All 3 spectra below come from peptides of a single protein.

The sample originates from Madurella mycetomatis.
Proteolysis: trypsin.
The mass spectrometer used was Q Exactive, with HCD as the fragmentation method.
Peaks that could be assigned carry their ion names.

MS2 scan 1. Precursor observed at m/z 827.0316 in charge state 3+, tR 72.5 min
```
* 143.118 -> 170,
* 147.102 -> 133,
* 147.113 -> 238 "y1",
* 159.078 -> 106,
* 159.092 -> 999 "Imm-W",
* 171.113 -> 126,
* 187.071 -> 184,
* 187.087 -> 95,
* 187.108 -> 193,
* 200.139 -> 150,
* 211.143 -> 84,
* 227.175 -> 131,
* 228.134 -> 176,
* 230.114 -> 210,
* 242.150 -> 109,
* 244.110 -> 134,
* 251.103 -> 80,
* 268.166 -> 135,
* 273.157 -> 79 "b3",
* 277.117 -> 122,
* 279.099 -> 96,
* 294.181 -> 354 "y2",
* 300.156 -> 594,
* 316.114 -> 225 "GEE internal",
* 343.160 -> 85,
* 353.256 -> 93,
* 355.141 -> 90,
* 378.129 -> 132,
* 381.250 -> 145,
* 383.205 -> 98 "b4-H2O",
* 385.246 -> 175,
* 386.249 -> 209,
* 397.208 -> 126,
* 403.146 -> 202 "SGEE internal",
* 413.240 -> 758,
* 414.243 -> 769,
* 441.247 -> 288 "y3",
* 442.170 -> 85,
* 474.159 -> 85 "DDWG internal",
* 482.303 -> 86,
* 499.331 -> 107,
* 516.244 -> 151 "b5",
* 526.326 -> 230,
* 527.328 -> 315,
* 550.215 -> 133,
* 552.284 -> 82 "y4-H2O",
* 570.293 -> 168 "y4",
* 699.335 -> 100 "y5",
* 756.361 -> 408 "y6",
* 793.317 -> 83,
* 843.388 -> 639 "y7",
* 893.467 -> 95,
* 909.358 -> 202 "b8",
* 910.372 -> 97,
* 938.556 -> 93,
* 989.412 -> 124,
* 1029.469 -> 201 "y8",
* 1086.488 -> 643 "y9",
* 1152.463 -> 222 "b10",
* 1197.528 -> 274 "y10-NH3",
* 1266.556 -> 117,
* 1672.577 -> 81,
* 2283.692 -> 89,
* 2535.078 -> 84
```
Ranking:
#1 GSKQDYDDWGLQGWSGEEFFK	high

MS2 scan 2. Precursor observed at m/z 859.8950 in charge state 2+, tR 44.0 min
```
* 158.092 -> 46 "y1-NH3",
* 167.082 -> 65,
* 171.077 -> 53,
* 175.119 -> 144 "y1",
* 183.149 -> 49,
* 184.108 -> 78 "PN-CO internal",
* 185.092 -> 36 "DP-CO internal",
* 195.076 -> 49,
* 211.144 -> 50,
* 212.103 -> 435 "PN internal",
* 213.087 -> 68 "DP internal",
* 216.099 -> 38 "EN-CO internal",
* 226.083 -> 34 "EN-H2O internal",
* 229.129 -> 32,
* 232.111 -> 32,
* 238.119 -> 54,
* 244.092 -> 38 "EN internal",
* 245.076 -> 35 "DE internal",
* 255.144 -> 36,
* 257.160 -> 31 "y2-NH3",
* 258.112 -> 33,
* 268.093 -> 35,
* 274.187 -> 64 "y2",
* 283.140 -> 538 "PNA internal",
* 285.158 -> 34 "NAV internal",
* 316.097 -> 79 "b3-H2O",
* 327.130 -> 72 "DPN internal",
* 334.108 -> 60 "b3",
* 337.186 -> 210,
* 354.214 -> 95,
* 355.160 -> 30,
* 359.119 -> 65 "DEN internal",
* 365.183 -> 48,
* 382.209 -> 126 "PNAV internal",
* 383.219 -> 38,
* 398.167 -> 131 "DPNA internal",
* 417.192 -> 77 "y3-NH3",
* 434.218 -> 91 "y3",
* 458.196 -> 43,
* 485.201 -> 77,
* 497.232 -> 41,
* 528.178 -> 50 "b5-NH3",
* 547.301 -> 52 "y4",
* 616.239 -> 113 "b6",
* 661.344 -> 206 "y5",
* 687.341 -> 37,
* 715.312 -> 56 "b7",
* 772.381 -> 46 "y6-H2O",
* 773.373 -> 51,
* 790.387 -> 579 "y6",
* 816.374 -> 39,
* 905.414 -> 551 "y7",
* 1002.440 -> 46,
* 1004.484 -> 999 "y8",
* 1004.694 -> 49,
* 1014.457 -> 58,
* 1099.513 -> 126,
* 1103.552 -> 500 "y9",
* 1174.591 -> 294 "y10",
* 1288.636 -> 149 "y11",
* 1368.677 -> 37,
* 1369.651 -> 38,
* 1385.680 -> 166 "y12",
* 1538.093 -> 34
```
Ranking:
#1 MSDPNAVVDENLC[Carbamidomethyl]VR	high

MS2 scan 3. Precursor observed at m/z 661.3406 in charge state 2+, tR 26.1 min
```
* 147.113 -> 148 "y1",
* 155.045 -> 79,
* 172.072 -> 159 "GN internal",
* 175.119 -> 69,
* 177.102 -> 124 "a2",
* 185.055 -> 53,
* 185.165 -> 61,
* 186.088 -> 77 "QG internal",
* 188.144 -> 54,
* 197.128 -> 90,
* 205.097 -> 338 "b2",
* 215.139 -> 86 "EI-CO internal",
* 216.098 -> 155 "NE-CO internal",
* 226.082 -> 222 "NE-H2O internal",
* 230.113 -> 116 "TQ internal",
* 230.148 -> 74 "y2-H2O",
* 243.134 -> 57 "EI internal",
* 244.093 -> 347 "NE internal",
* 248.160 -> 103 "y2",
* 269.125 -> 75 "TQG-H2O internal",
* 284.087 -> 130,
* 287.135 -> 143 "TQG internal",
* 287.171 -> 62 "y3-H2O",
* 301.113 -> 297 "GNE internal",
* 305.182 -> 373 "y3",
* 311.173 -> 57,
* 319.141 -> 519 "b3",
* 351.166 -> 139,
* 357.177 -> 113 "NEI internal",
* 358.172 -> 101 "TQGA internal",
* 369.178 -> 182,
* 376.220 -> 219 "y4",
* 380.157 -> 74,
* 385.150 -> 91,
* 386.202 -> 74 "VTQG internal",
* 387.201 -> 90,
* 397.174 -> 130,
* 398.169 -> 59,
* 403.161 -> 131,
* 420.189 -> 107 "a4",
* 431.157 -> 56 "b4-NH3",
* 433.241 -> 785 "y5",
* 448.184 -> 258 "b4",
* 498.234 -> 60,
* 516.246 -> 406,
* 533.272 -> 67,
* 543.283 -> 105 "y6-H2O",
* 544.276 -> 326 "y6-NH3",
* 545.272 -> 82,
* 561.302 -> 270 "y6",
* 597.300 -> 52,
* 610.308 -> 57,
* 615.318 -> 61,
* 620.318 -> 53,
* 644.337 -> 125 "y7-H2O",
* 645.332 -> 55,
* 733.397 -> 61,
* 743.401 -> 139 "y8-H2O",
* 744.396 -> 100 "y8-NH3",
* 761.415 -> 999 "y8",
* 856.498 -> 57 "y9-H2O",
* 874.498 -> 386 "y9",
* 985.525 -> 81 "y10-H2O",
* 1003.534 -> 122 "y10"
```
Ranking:
#1 FGNEIVTQGAGTK	high

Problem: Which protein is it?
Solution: Pyranose dehydrogenase 3 (MMYC01_200074, A0A150ASY8).

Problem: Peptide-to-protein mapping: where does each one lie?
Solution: GSKQDYDDWGLQGWSGEEFFK (106-126), FGNEIVTQGAGTK (468-480), MSDPNAVVDENLCVR (525-539).

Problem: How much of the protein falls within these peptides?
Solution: Coverage 8% (49/584 residues).